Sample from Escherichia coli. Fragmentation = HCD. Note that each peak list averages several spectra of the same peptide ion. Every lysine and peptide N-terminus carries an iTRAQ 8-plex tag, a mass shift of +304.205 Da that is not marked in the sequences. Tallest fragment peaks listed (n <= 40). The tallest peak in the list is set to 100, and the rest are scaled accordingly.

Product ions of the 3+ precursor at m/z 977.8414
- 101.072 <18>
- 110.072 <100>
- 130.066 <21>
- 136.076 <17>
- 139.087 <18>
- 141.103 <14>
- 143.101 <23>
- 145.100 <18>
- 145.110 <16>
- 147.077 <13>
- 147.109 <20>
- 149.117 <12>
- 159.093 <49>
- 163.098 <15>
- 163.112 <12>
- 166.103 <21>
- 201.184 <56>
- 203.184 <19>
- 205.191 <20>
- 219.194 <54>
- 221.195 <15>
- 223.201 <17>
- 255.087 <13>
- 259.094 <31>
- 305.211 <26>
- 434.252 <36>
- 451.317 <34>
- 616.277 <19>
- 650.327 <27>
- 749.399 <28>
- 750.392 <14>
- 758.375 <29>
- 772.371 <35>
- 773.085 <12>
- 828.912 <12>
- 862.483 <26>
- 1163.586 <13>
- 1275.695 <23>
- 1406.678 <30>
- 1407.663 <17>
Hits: {"ESEVIDWQDHILNKPDWAQ": 0.99}
Theoretical neutral mass: 2930.5024 Da; Bonds covered: 10 of 18; Taxon: Escherichia coli; Order taken from the database: S2-E3, D6-W7, Q8-D9, L12-K14, P15-A18
Marked peaks:
- y1, 147.077
- y5, 616.277
- y8, 1275.695
- b1, 434.252
- b3, 650.327
- b4, 749.399
- b5, 862.483
- b7, 1163.586
- b9, 1406.678
- b10++, 772.371
- b11++, 828.912
- imm Q, 101.072
- imm H, 110.072
- imm W, 159.093
- intact tag, 305.211
- b4 M+1, 750.392
- b9 M+1, 1407.663